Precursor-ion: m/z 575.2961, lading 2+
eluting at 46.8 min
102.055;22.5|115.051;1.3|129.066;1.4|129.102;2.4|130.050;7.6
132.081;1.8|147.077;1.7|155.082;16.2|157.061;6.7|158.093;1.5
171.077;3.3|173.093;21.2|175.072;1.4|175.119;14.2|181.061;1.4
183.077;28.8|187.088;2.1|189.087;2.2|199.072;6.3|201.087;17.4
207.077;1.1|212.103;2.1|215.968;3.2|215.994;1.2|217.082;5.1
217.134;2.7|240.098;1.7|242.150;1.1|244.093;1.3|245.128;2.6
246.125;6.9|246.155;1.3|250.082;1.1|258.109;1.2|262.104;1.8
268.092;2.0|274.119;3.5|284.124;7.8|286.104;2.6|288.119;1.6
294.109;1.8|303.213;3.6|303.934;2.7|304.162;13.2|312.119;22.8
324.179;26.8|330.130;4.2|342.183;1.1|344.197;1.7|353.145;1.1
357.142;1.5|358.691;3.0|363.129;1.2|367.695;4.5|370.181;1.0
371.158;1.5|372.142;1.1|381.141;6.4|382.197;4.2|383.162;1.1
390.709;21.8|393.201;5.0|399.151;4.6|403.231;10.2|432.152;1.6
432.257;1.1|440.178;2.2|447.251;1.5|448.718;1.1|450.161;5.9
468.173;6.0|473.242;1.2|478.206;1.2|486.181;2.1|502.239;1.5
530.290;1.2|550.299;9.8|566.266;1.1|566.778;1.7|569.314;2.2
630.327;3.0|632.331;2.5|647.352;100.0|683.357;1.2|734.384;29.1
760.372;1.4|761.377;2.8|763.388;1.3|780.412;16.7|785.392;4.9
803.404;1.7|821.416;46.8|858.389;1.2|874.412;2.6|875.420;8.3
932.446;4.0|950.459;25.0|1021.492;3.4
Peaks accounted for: 102.06 imm. E, 390.71 y6++, 780.41 y6, 175.12 y1, 382.20 y6-NH3++, 303.21 y2, 569.31 y4, 566.78 prec-NH3++, 447.25 y7++, 158.09 y1-NH3, 763.39 y6-NH3, 683.36 y5, 432.26 y3, 342.18 y5++, 370.18 b3
Interpretation: C(pyrocam)IIPNHEKR
Conf.: 40%
Precursor neutral mass: 1148.578 Da

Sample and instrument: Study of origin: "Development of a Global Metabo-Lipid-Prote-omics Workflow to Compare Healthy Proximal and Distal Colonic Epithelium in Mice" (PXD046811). Organism(s): Mus musculus. Sample conditions: genotype: wild type; health: healthy. Proteolysis was carried out with trypsin. Data were collected with HCD fragmentation on Q Exactive HF-X.